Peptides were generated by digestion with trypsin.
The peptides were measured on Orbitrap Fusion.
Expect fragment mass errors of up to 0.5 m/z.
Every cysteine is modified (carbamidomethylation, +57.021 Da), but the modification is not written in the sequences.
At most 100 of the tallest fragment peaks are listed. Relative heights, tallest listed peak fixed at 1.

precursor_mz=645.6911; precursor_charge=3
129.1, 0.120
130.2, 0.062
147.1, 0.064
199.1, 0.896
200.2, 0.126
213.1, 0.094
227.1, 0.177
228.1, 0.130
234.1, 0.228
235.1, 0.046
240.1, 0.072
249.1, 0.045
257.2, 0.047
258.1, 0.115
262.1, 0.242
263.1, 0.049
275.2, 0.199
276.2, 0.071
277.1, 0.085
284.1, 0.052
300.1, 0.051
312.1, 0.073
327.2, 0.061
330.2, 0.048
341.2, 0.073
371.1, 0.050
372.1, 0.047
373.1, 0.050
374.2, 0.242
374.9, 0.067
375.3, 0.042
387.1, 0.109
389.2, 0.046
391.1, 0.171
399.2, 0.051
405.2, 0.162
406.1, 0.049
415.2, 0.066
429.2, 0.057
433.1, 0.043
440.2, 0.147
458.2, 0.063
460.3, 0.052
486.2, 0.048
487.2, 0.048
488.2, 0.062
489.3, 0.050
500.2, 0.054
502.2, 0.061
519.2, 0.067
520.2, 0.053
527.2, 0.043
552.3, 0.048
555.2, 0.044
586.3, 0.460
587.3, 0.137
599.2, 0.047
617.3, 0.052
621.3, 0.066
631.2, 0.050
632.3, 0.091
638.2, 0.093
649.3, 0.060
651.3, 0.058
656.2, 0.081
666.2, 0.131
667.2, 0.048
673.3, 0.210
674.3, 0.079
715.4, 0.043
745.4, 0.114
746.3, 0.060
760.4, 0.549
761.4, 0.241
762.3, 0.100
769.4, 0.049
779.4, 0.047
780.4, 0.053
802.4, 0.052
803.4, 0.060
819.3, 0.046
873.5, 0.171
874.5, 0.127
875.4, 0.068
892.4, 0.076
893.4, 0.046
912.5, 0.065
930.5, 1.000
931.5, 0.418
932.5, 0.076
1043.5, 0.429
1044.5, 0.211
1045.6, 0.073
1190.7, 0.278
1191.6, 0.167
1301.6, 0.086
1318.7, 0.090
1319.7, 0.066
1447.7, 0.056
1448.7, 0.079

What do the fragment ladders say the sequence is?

With a charge of 3+, the precursor at m/z 645.6911 amounts to 1934.051 Da as a neutral molecule.

Take water plus a proton (19.018) as the start and read the y series from the C-terminus:
y1 147.1: +128.1 = K/Q
y2 275.2: +128.1 = K/Q
y3 374.2: +99.0 = V
y5 586.3: +212.1 = a gap (could be D + P, or L/I + V, in either order)
y6 673.3: +87.0 = S
y7 760.4: +87.1 = S
y8 873.5: +113.1 = L/I
y9 930.5: +57.0 = G
y10 1043.5: +113.0 = L/I
y11 1190.7: +147.2 = F
y12 1318.7: +128.0 = K/Q
y13 1447.7: +129.0 = E
Going from the last y ion to the whole peptide (MH+): 487.4 = residues not identified by this step

b fragments, read from the N-terminus, starting with one proton (1.007):
b2 227.1: +226.1 = a gap (could be E + P, or L/I + L/I, in either order)
b3 341.2: +114.1 = N
b4 488.2: +147.0 = F
b5 617.3: +129.1 = E
b6 745.4: +128.1 = K/Q
b7 892.4: +147.0 = F

Putting the steps together: [gap 226.1]NFE(K/Q)FLGLSS[gap 212.1]V(K/Q)(K/Q). This is not a full sequence. Leu and Ile weigh the same, so both are written L.

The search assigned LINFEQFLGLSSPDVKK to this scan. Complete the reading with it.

LI weighs 226.168, for the gap of 226.1.
PD weighs 212.080, for the gap of 212.1.
Total: 1934.051 Da calculated, 1934.051 Da from the precursor.

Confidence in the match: high, 99%
Assignments:
y1-H2O	129.1
y1	147.1
a2	199.1
b2	227.1
y2-H2O	257.2
y2-NH3	258.1
y2	275.2
b3	341.2
y3	374.2
y12^3	440.2
a4	460.3
b4	488.2
y5	586.3
y5 isotope	587.3
b5-H2O	599.2
b5	617.3
b11^2	632.3
y6-NH3	656.2
b12-H2O^2	666.2
y6	673.3
y6 isotope	674.3
b6	745.4
b6 isotope	746.3
y7	760.4
y7 isotope	761.4
y8	873.5
b7	892.4
b7 isotope	893.4
y9-H2O	912.5
y9	930.5
y9 isotope	931.5
y10	1043.5
y10 isotope	1044.5
y11	1190.7
y11 isotope	1191.6
y12-NH3	1301.6
y12	1318.7
y12 isotope	1319.7
y13	1447.7